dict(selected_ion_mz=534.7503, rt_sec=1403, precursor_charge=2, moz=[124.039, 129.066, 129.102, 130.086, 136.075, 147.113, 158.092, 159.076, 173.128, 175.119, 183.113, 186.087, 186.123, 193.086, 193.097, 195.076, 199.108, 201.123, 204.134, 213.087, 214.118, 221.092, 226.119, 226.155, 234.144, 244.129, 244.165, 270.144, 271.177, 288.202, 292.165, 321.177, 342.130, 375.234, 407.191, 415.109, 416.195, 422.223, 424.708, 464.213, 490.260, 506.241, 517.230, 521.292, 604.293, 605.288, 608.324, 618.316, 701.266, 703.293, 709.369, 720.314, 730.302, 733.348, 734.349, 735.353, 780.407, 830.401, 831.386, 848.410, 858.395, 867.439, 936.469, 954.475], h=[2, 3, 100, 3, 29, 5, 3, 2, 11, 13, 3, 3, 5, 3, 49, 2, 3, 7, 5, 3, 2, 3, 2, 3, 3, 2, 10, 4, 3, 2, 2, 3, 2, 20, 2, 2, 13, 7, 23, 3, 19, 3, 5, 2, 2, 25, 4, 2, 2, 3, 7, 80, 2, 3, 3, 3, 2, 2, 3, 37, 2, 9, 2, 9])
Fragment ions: 175.119 is y1 +R, 288.202 is y2 +I, 375.234 is y3 +S, 490.260 is y4 +D, 605.288 is y5 +D, 720.314 is y6 +D, 848.410 is y7 +K, 424.708 is y7(2+), 506.241 is y8(2+) +Y, 221.092 is b2 +GY, 464.213 is b4 +KD, 158.092 is y1-NH3, 271.177 is y2-NH3, 703.293 is y6-NH3, 830.401 is y7-H2O, 831.386 is y7-NH3, 416.195 is y7-NH3(2+), 193.097 is a2, 173.128 is internal-SI-CO, 183.113 is internal-SI-H2O, 201.123 is internal-SI, 244.129 is internal-KD, 292.165 is internal-YK, 407.191 is internal-YKD, 136.075 is imm(Y)
First choice: GYKDDDSIR
P(correct): 99%
Modifications: none
Molecular formula: C44H69N13O18
Calculated mass: 1067.4884 Da
Precursor error: -2.2 ppm
Intensity explained: 60%
Backbone bonds with an ion: 8 of 8
From protein: Uncharacterized protein (AXG93_3384s1030, A0A176WEW8)
Residues: 560-568
Organism: Marchantia polymorpha
Order not shown by the fragments: none

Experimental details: This one is from Marchantia polymorpha. Proteins were subjected to digestion with trypsin. Acquired on Orbitrap Exploris 480 with HCD.